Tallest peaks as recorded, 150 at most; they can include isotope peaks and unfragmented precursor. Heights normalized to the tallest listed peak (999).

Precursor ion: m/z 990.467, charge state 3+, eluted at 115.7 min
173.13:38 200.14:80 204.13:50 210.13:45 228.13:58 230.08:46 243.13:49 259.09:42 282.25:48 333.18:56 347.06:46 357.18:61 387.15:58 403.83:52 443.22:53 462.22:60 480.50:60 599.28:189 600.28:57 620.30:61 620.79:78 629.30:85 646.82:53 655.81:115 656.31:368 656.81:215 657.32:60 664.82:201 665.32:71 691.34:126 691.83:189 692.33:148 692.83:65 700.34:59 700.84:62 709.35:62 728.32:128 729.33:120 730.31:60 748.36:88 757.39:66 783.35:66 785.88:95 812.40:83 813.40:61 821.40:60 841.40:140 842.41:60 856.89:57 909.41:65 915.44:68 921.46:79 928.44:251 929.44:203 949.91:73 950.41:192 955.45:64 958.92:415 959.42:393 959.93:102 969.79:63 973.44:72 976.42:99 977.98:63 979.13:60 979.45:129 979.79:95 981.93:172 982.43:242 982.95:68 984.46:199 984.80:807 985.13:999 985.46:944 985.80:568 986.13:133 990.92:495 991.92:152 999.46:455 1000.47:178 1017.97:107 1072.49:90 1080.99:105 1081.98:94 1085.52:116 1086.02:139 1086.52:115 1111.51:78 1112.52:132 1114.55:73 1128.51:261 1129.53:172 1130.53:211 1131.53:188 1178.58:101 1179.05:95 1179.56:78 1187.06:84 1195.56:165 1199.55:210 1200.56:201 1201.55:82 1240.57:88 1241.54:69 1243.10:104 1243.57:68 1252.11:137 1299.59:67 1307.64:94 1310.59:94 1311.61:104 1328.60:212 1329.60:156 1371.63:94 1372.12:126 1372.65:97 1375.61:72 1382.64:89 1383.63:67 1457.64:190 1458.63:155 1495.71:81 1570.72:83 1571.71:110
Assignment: QVEQEK[+58.0055]SEIQAALEEAEASLEHEEGK
Confidence: favoured
Close rivals: nothing close
Measured neutral mass: 2968.379 Da
Fragment matches: 204.13: y2+ | 333.18: y3+ | 462.22: y4+ | 599.28: y5+ | 728.32: y6+ | 841.40: y7+ | 928.44: y8+ | 999.46: y9+ | 1128.51: y10+ | 1199.55: y11+ | 1328.60: y12+ | 1457.64: y13+ | 1570.72: y14+ | 785.88: y14++ | 856.89: y16++ | 1085.52: y20++ | 1178.58: y21++ | 1243.10: y22++ | 1371.63: y24++ | 228.13: b2+ | 357.18: b3+ | 629.30: b10++ | 664.82: b11++ | 700.34: b12++ | 821.40: b14++ | 921.46: b16++ | 1310.59: y12-H2O+ | 210.13: b2-H2O+ | 783.35: b6-NH3+ | 1111.51: b9-H2O+ | 1112.52: b9-NH3+ | 1240.57: b10-NH3+ | 620.30: b10-H2O++ | 620.79: b10-NH3++ | 1311.61: b11-NH3+ | 655.81: b11-H2O++ | 656.31: b11-NH3++ | 1382.64: b12-NH3+ | 691.34: b12-H2O++ | 691.83: b12-NH3++ | 1495.71: b13-NH3+ | 748.36: b13-NH3++ | 812.40: b14-H2O++ | 200.14: a2+ | 984.46: prec-H2O+++ | 984.80: prec-NH3+++ | 243.13: EI internal | 259.09: EE internal | 387.15: EQE internal | 600.28: y5+ isotope | 656.81: b11-NH3++ isotope | 665.32: b11++ isotope | 692.33: b12-NH3++ isotope | 692.83: b12-NH3++ 2nd isotope | 700.84: b12++ isotope | 729.33: y6+ isotope | 842.41: y7+ isotope | 929.44: y8+ isotope | 985.13: prec-NH3+++ isotope | 985.46: prec-NH3+++ 2nd isotope | 985.80: prec-NH3+++ 3rd isotope | 1000.47: y9+ isotope | 1086.02: y20++ isotope | 1086.52: y20++ 2nd isotope | 1200.56: y11+ isotope | 1329.60: y12+ isotope | 1458.63: y13+ isotope

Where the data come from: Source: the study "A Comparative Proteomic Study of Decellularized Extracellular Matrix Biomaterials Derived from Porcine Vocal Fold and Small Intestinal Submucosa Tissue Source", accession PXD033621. The sample was obtained from Sus scrofa. Sample details: material: vocal fold; treatment: native (not decellularized). Cleavage enzyme: trypsin. Mass spectrometer used: Orbitrap Fusion.